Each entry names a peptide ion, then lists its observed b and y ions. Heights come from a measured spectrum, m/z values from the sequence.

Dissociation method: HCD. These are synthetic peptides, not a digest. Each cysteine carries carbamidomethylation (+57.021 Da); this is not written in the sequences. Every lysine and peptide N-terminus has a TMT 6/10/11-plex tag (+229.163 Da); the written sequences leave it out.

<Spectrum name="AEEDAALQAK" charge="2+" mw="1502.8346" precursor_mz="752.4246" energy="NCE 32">
<mz>301.207 376.276 430.250 447.313 559.292 575.371 674.319 688.456 745.357 759.493 816.394 830.530 929.478 945.557 1057.536 1074.599 1128.573 1203.642</mz>
<intensity>28.0 60.0 31.0 47.0 21.0 38.0 100.0 26.0 34.0 23.0 58.0 67.0 44.0 23.0 43.0 23.0 25.0 21.0</intensity>
<ann>"b1" "y1" "b2" "y2" "b3" "y3" "b4" "y4" "b5" "y5" "b6" "y6" "b7" "y7" "b8" "y8" "b9" "y9"</ann>
</Spectrum>

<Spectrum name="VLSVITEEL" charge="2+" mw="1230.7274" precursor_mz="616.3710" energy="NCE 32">
<mz>132.102 261.145 329.239 390.187 442.323 491.235 529.355 628.423 741.507 842.555 971.597 1100.640</mz>
<intensity>15.0 10.0 7.0 2.0 8.0 3.0 20.0 100.0 82.0 31.0 23.0 7.0</intensity>
<ann>"y1" "y2" "b1" "y3" "b2" "y4" "b3" "b4" "b5" "b6" "b7" "b8"</ann>
</Spectrum>

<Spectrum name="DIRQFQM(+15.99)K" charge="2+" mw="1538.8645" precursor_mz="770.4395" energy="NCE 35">
<mz>345.197 376.276 598.345 614.382 651.370</mz>
<intensity>10.6 12.8 100.0 6.4 4.3</intensity>
<ann>"b1" "y1" "y7++" "b3" "y3"</ann>
</Spectrum>

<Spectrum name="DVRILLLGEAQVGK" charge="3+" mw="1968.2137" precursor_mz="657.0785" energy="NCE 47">
<mz>300.687 345.197 357.229 376.276 413.771 433.297 444.266 470.313 526.855 532.366 555.366 600.367 619.887 655.406 660.424 713.451 719.435 731.461 813.019 826.535 917.525 939.619 1030.609 1109.724 1238.767 1309.804</mz>
<intensity>39.0 43.0 13.0 30.0 22.0 100.0 15.0 17.0 9.0 44.0 18.0 6.0 29.0 7.0 8.0 3.0 5.0 8.0 4.0 4.0 4.0 5.0 2.0 3.0 5.0 2.0</intensity>
<ann>"b3++" "b1" "b4++" "y1" "b5++" "y2" "b2" "b6++" "b7++" "y3" "b8++" "b3" "b9++" "b10++" "y4" "b4" "b11++" "y5" "y13++" "b5" "y7" "b6" "y8" "b8" "b9" "b10"</ann>
</Spectrum>

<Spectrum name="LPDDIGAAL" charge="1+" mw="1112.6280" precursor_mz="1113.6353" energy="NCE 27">
<mz>343.254 440.307 444.282 555.334 670.361 771.388 783.445 840.466 911.504 982.541</mz>
<intensity>78.0 3.0 1.0 50.0 100.0 62.0 43.0 18.0 42.0 42.0</intensity>
<ann>"b1" "b2" "y5" "b3" "b4" "y8" "b5" "b6" "b7" "b8"</ann>
</Spectrum>

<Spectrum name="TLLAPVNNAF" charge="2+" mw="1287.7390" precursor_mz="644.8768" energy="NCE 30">
<mz>166.086 237.123 331.218 444.302 557.386 628.423 661.330 725.476 824.544 938.587 1052.630</mz>
<intensity>6.0 3.0 2.0 6.0 25.0 100.0 4.0 3.0 27.0 10.0 2.0</intensity>
<ann>"y1" "y2" "b1" "b2" "b3" "b4" "y6" "b5" "b6" "b7" "b8"</ann>
</Spectrum>

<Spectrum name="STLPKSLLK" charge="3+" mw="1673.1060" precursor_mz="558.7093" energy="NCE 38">
<mz>317.202 376.276 418.250 489.360 493.326 523.871 531.334 536.842 572.397 593.384 602.444 628.939 649.926 679.463 689.476 1143.786</mz>
<intensity>20.0 41.0 32.0 25.0 20.0 3.0 49.0 21.0 100.0 22.0 12.0 20.0 25.0 21.0 21.0 8.0</intensity>
<ann>"b1" "y1" "b2" "y2" "b5++" "y5++" "b3" "b6++" "y6++" "b7++" "y3" "y7++" "b8++" "y8++" "y4" "y6"</ann>
</Spectrum>

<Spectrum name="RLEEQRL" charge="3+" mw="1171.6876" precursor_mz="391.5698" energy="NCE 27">
<mz>132.102 193.639 288.203 314.703 379.224 416.262 443.253 545.304 674.347 787.431</mz>
<intensity>16.7 25.0 16.7 50.0 100.0 75.0 41.7 41.7 16.7 8.3</intensity>
<ann>"y1" "b1++" "y2" "b3++" "b4++" "y3" "b5++" "y4" "y5" "y6"</ann>
</Spectrum>

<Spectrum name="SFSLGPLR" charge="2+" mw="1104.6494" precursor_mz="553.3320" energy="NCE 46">
<mz>175.119 288.203 317.202 385.256 442.277 464.271 551.303 555.361 642.393 664.387 721.408 789.462 818.461</mz>
<intensity>92.0 3.0 33.0 10.0 17.0 35.0 100.0 10.0 11.0 31.0 95.0 11.0 2.0</intensity>
<ann>"y1" "y2" "b1" "y3" "y4" "b2" "b3" "y5" "y6" "b4" "b5" "y7" "b6"</ann>
</Spectrum>

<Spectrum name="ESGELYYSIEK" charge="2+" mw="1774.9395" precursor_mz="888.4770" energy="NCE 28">
<mz>359.213 376.276 446.245 503.266 505.318 618.402 632.309 705.434 745.393 868.498 908.456 1031.561 1071.520 1144.645 1158.552 1330.709 1400.678 1417.741</mz>
<intensity>78.0 100.0 31.0 12.0 62.0 25.0 83.0 65.0 78.0 82.0 81.0 49.0 34.0 41.0 23.0 14.0 35.0 32.0</intensity>
<ann>"b1" "y1" "b2" "b3" "y2" "y3" "b4" "y4" "b5" "y5" "b6" "y6" "b7" "y7" "b8" "y9" "b10" "y10"</ann>
</Spectrum>